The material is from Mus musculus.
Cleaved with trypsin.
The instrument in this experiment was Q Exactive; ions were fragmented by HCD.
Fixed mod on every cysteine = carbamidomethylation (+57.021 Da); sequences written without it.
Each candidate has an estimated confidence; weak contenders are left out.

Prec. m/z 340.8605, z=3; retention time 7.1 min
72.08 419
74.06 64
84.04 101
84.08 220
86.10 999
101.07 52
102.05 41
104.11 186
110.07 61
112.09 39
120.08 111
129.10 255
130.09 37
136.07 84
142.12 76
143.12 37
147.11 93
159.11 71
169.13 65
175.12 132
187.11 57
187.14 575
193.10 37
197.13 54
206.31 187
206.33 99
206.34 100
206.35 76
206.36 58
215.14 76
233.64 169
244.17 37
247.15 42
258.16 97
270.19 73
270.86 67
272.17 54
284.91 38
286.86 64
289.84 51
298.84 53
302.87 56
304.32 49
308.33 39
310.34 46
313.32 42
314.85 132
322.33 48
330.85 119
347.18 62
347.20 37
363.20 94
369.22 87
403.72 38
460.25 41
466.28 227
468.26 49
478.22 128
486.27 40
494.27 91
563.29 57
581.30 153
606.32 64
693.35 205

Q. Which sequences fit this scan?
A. LTISKDTSR
Probability correct: 0.99

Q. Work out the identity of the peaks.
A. 74.06: imm. T, 84.08: imm. K-NH3, 86.10: imm. L/I, 112.09: imm. R-NH3, 175.12: y1+, 187.14: a2+, 197.13: b2-H2O+, 215.14: b2+, 347.18: y6++, 363.20: y3+, 403.72: y7++, 478.22: y4+, 606.32: y5+, 693.35: y6+

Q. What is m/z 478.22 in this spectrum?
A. The annotation at m/z 478.22 is y4+, which stands for the last 4 residues (DTSR), charge 1+.